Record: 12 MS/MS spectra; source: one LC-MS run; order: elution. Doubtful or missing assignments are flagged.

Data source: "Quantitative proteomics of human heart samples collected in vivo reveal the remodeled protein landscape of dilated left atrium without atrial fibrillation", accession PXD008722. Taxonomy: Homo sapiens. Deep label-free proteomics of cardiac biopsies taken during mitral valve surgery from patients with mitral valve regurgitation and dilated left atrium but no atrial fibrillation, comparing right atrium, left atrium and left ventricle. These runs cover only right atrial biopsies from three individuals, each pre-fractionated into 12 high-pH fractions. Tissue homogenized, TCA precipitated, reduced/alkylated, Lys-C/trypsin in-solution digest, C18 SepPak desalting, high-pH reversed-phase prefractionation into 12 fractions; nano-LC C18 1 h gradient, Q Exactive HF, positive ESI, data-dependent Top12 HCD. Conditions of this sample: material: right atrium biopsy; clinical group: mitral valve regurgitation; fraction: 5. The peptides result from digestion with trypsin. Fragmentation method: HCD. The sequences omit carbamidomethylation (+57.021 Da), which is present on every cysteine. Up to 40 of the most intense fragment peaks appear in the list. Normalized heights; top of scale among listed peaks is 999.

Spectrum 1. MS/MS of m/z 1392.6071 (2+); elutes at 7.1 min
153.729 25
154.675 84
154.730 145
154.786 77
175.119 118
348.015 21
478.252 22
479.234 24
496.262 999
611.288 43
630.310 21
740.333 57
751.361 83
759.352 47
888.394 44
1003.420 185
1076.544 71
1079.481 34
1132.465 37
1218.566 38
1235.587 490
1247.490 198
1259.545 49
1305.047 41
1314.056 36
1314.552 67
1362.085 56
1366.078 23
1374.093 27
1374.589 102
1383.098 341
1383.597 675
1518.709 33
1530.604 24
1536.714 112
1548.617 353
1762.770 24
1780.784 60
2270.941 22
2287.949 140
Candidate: HQGHGIEEDEDVSDGHHHRDPSHR via the M+1 peak (prob. 90%)
Monoisotopic mass: 2782.1941 Da
Cleavages seen: 11 of 23
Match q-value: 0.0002
Source protein: Sarcoplasmic reticulum histidine-rich calcium-binding protein (HRC, P23327)
Residues: 273-296
Assigned peaks: {"175.119": "y1", "478.252": "y4-H2O", "479.234": "y4-NH3", "496.262": "y4", "611.288": "y5", "630.310": "b6", "759.352": "b7", "888.394": "b8", "1003.420": "b9", "1132.465": "b10", "1218.566": "y10-NH3", "1235.587": "y10", "1247.490": "b11", "1259.545": "y22++", "1305.047": "b23++", "1383.098": "prec-H2O++", "1383.597": "prec-NH3++", "1518.709": "y13-H2O", "1530.604": "b14-H2O", "1536.714": "y13", "1548.617": "b14", "1762.770": "y15-H2O", "1780.784": "y15", "2287.949": "b20"}

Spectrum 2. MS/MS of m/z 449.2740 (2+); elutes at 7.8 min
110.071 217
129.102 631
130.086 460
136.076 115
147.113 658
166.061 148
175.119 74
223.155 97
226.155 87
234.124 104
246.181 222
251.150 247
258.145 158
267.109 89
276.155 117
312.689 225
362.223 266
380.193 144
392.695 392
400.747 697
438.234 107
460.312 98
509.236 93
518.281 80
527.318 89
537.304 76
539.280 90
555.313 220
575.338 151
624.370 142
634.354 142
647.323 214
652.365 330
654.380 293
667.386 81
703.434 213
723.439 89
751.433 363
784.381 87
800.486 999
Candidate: PPKDTIVK (prob. 99%)
Monoisotopic mass: 896.5331 Da
Cleavages seen: 7 of 7
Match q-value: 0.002
Source protein: NADH dehydrogenase [ubiquinone] iron-sulfur protein 2, mitochondrial (NDUFS2, O75306)
Residues: 71-78
Assigned peaks: {"129.102": "y1-H2O", "130.086": "y1-NH3", "147.113": "y1", "226.155": "internal PK", "246.181": "y2", "400.747": "y7++", "438.234": "b4", "460.312": "y4", "539.280": "b5", "555.313": "internal PKDTI", "575.338": "y5", "624.370": "a6", "634.354": "b6-H2O", "652.365": "b6", "654.380": "internal PKDTIV", "703.434": "y6", "723.439": "a7", "751.433": "b7", "800.486": "y7"}

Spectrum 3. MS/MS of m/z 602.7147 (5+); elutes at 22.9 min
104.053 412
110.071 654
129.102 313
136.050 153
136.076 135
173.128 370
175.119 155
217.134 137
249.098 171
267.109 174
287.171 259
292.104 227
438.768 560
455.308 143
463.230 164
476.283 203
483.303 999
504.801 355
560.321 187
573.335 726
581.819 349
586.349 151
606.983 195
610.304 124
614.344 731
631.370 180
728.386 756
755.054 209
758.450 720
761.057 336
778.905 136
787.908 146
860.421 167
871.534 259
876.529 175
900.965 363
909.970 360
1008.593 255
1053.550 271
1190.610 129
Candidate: VRGVAMNPVEHPFGGGNH(ox)QHIGKPSTIR via the M+1 peak (prob. 85%); or something else (prob. 15%)
Monoisotopic mass: 3007.5311 Da
Cleavages seen: 13 of 27
Source protein: Large ribosomal subunit protein uL2 (RPL8, P62917)
Residues: 199-226
Assigned peaks: {"104.053": "imm M", "110.071": "imm H", "175.119": "y1", "249.098": "internal EH-H2O", "267.109": "internal EH", "287.171": "y5++", "455.308": "a5", "463.230": "internal PVEH", "476.283": "y4", "483.303": "b5", "504.801": "y9++", "560.321": "y10-NH3++", "573.335": "y5", "586.349": "a6", "606.983": "y17+++", "614.344": "b6", "728.386": "b7", "758.450": "y7", "761.057": "y21+++", "778.905": "y15-H2O++", "787.908": "y15++", "860.421": "b17++", "871.534": "y8", "900.965": "y17-H2O++", "909.970": "y17++", "1008.593": "y9", "1053.550": "b10", "1190.610": "b11"}

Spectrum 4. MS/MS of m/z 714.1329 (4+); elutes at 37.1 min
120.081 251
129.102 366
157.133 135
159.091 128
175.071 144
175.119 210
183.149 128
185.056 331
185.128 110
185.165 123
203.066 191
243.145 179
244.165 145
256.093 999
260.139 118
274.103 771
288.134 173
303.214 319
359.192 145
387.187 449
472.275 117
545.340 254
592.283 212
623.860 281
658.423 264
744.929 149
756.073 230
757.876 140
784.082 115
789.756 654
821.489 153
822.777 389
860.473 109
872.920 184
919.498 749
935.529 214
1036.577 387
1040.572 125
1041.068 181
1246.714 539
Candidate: DSALVTWNKPHDGGKPITNYILEKR via the M+1 peak (prob. 99%)
Monoisotopic mass: 2851.4981 Da
Cleavages seen: 16 of 24
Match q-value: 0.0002
Source protein: Titin (TTN, Q8WZ42)
Residues: 17953-17977
Assigned peaks: {"157.133": "internal AL-CO", "159.091": "imm W", "175.071": "a2", "175.119": "y1", "185.056": "b2-H2O", "185.128": "internal AL", "203.066": "b2", "243.145": "internal NK", "256.093": "b3-H2O", "260.139": "internal TW-CO", "274.103": "b3", "288.134": "internal TW", "303.214": "y2", "359.192": "a4", "387.187": "b4", "545.340": "y4", "592.283": "internal PHDGGK", "623.860": "y10++", "658.423": "y5", "744.929": "y13++", "756.073": "y19+++", "789.756": "y20+++", "821.489": "y6", "822.777": "y21+++", "860.473": "y22+++", "919.498": "y16++", "935.529": "y7", "1036.577": "y8", "1040.572": "y18++", "1041.068": "y18++ iso1", "1246.714": "y10"}

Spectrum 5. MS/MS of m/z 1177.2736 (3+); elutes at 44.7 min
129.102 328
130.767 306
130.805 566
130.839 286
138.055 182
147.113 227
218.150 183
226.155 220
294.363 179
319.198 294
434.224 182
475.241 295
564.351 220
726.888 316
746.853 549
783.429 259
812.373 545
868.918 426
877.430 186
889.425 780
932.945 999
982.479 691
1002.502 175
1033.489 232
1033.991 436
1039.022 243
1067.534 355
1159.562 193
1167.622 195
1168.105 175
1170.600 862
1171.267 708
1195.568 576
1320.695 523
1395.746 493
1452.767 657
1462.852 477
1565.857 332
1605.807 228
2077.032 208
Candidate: ARVHVSEEGTEPEAMLQVLGPKPALPAGTEDTAK via the M+1 peak (prob. 90%)
Monoisotopic mass: 3527.7930 Da
Cleavages seen: 15 of 33
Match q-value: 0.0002
Source protein: Gelsolin (GSN, P06396)
Residues: 256-289
Assigned peaks: {"129.102": "y1-H2O", "147.113": "y1", "218.150": "y2", "226.155": "internal PK", "319.198": "y3", "434.224": "y4", "726.888": "y15++", "746.853": "b14++", "783.429": "y16++", "812.373": "b15++", "868.918": "b16++", "889.425": "y9", "932.945": "b17++", "982.479": "b18++", "1002.502": "y10", "1039.022": "b19++", "1067.534": "b20++", "1167.622": "y23++", "1170.600": "y12", "1171.267": "prec-NH3+++", "1195.568": "b11", "1320.695": "b25++", "1395.746": "y14", "1452.767": "y15", "1565.857": "y16", "1605.807": "b31++", "2077.032": "b19"}

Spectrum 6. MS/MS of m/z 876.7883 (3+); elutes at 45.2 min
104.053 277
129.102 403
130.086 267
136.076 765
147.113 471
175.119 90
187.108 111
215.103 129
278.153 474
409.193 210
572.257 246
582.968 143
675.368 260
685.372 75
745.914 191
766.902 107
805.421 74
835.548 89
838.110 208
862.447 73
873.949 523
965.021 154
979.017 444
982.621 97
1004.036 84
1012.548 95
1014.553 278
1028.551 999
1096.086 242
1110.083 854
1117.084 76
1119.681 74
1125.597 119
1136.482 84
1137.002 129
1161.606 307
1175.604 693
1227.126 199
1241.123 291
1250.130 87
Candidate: DVYPEPPRRTPVQPNPIVYMMK via the M+1 peak (prob. 90%)
Monoisotopic mass: 2626.3400 Da
Cleavages seen: 10 of 21
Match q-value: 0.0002
Source protein: NADH dehydrogenase [ubiquinone] 1 beta subcomplex subunit 10 (NDUFB10, O96000)
Residues: 8-29
Assigned peaks: {"104.053": "imm M", "129.102": "y1-H2O", "130.086": "y1-NH3", "136.076": "imm Y", "147.113": "y1", "187.108": "a2", "215.103": "b2", "278.153": "y2", "409.193": "y3", "572.257": "y4", "838.110": "y21+++", "873.949": "b15++", "979.017": "b17++", "1004.036": "y17-NH3++", "1012.548": "y17++", "1028.551": "b18++", "1110.083": "b19++", "1117.084": "y19-NH3++", "1125.597": "y19++", "1175.604": "b20++", "1241.123": "b21++"}

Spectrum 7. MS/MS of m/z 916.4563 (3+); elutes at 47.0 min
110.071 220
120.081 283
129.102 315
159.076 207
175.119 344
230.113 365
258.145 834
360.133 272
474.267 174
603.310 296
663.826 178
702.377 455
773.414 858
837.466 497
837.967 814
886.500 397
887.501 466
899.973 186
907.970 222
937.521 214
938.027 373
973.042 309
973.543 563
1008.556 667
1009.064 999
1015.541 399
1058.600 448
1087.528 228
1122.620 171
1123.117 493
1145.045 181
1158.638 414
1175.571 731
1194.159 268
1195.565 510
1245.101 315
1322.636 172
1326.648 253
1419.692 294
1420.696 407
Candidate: TGVVTDGVKHSMNPFCEIAVEEAVR via the M+2 peak (prob. 90%); or TGVVTDGVKHSMN(deam)PFCEIAVEEAVR via the M+1 peak (prob. 10%)
Monoisotopic mass: 2744.3262 Da
Cleavages seen: 12 of 24
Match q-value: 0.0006
Source protein: Electron transfer flavoprotein subunit beta (ETFB, P38117)
Residues: 27-51
Assigned peaks under the best match: {"110.071": "imm H", "120.081": "imm F", "159.076": "b2", "175.119": "y1", "258.145": "b3", "474.267": "y4", "603.310": "y5", "663.826": "b13++", "702.377": "y6", "773.414": "y7", "886.500": "y8", "887.501": "y8 iso1", "1015.541": "y9", "1175.571": "y10", "1322.636": "y11", "1326.648": "b13", "1419.692": "y12", "1420.696": "y12 iso1"}

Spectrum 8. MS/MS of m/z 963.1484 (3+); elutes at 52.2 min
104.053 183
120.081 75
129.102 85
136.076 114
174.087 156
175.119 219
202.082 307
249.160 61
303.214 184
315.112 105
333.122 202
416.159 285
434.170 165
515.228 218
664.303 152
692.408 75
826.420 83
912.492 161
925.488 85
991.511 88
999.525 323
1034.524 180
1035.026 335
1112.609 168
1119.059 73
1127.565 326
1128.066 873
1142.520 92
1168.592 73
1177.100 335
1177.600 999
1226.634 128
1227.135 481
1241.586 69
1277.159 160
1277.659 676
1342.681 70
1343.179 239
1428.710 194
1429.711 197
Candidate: NSMTVVWSRPIADGGSDISGYFLEKR via the M+2 peak (prob. 99%)
Monoisotopic mass: 2884.4178 Da
Cleavages seen: 14 of 25
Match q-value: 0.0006
Source protein: Titin (TTN, Q8WZ42)
Residues: 28007-28032
Assigned peaks: {"104.053": "imm M", "120.081": "imm F", "136.076": "imm Y", "174.087": "a2", "175.119": "y1", "202.082": "b2", "303.214": "y2", "315.112": "b3-H2O", "333.122": "b3", "416.159": "b4-H2O", "434.170": "b4", "515.228": "b5-H2O", "692.408": "y5", "912.492": "y7", "999.525": "y8", "1034.524": "y19++", "1035.026": "y19++ iso1", "1112.609": "y9", "1119.059": "y20-NH3++", "1127.565": "y20++", "1128.066": "y20++ iso1", "1168.592": "y21-NH3++", "1177.100": "y21++", "1177.600": "y21++ iso1", "1226.634": "y22++", "1227.135": "y22++ iso1", "1277.159": "y23++", "1277.659": "y23++ iso1", "1342.681": "b12", "1428.710": "y13", "1429.711": "y13 iso1"}

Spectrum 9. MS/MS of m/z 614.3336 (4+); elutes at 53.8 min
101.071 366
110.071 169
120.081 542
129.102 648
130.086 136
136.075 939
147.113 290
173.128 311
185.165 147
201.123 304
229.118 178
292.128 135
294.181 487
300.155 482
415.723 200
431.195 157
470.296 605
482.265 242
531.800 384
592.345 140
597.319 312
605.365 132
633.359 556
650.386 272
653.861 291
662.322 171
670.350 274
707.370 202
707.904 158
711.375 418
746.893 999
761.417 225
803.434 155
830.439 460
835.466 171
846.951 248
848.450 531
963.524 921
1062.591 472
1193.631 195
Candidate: KLEVYQSIADLMVGAKDQAVFK via the M+1 peak (prob. 99%)
Monoisotopic mass: 2452.3036 Da
Cleavages seen: 15 of 21
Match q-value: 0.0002
Source protein: Myosin-binding protein C, cardiac-type (MYBPC3, Q14896)
Residues: 544-565
Assigned peaks: {"101.071": "imm Q", "120.081": "imm F", "129.102": "y1-H2O", "130.086": "y1-NH3", "136.075": "imm Y", "147.113": "y1", "173.128": "internal SI-CO", "201.123": "internal SI", "229.118": "internal EV", "292.128": "internal YQ", "294.181": "y2", "300.155": "internal IAD", "415.723": "b7-H2O++", "431.195": "internal ADLM", "470.296": "b4", "482.265": "y9++", "531.800": "y10++", "592.345": "y5", "597.319": "y11++", "605.365": "a5", "633.359": "b5", "653.861": "y12++", "707.370": "y6", "711.375": "y13++", "746.893": "y14++", "761.417": "b6", "803.434": "y15++", "830.439": "b7-H2O", "835.466": "y7", "846.951": "y16++", "848.450": "b7", "963.524": "y9", "1062.591": "y10", "1193.631": "y11"}

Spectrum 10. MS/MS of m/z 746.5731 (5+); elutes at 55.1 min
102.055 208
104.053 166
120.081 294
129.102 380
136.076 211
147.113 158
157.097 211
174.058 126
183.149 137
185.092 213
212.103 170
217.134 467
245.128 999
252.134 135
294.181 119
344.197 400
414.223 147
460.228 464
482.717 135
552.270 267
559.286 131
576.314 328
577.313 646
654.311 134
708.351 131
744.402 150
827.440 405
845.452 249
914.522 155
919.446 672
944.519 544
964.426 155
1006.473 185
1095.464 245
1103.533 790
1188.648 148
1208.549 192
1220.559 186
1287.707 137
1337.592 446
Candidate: KIGYNPATVPFVPISGWHGDNMLEPSPNMPWFK via the M+2 peak (prob. 90%)
Monoisotopic mass: 3725.8163 Da
Cleavages seen: 13 of 32
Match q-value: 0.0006
Source protein: Elongation factor 1-alpha 2 (EEF1A2, Q05639)
Residues: 180-212
Assigned peaks: {"102.055": "imm E", "104.053": "imm M", "120.081": "imm F", "129.102": "y1-H2O", "136.076": "imm Y", "147.113": "y1", "157.097": "internal PS-CO", "185.092": "internal PS", "212.103": "internal NP", "217.134": "internal PF-CO", "245.128": "internal PF", "294.181": "y2", "344.197": "internal VPF", "414.223": "b8-H2O++", "460.228": "y7++", "552.270": "y9++", "559.286": "b5-NH3", "576.314": "b5", "577.313": "y4", "708.351": "y5", "744.402": "b7", "827.440": "b8-H2O", "845.452": "b8", "919.446": "y7", "944.519": "b9", "1006.473": "y8", "1103.533": "y9", "1188.648": "b11", "1220.559": "y21++", "1287.707": "b12"}

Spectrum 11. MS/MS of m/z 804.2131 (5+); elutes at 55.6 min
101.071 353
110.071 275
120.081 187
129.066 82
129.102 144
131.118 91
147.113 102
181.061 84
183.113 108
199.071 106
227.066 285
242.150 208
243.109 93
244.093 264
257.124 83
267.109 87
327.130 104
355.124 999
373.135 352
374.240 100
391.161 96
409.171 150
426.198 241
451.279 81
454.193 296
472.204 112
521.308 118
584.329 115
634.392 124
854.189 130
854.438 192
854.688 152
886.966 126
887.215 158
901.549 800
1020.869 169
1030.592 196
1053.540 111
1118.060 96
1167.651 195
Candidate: EDQVLQQNPPKFDKIEDMAM(ox)LTFLHEPAVLFNLK via the M+2 peak (prob. 45%); or EDQVLQQNPPKFDKIEDM(ox)AMLTFLHEPAVLFNLK via the M+2 peak (prob. 40%); or something else (prob. 15%)
Source protein: Myosin-6 (MYH6, P13533)
Residues: 73-106
Assigned peaks under the best match: {"101.071": "imm Q", "110.071": "imm H", "120.081": "imm F", "129.102": "y1-H2O", "147.113": "y1", "227.066": "b2-H2O", "242.150": "internal LQ", "243.109": "internal QN", "244.093": "internal DQ", "257.124": "internal QQ", "267.109": "internal HE", "355.124": "b3-H2O", "373.135": "b3", "374.240": "y3", "451.279": "y8++", "454.193": "b4-H2O", "472.204": "b4", "521.308": "y4", "584.329": "y10++", "634.392": "y5", "901.549": "y8", "1020.869": "y26+++", "1030.592": "y9", "1053.540": "y18++", "1118.060": "y19++", "1167.651": "y10"}

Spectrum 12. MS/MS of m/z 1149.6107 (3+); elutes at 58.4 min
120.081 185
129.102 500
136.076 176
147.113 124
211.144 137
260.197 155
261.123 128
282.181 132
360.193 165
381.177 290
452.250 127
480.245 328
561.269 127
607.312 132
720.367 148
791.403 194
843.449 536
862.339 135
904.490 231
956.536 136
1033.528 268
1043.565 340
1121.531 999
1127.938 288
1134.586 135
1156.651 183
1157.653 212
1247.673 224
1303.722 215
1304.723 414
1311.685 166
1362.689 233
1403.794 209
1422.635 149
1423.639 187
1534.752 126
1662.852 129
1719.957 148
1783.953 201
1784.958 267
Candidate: DRTYLAALETLDNGKPYVISYLVDLDM(ox)VLK via the M+2 peak (prob. 75%); or DRTYLAALETLDN(deam)GKPYVISYLVDLDM(ox)VLK via the M+1 peak (prob. 10%)
Source protein: Aldehyde dehydrogenase, mitochondrial (ALDH2, P05091)
Residues: 115-144
Assigned peaks under the best match: {"129.102": "y1-H2O", "136.076": "imm Y", "147.113": "y1", "260.197": "y2", "360.193": "internal PYV", "720.367": "b6", "791.403": "b7", "904.490": "b8", "956.536": "y16++", "1033.528": "b9", "1134.586": "b10", "1247.673": "b11", "1311.685": "y11", "1362.689": "b12", "1719.957": "y15-CH4SO", "1783.953": "y15", "1784.958": "y15 iso1"}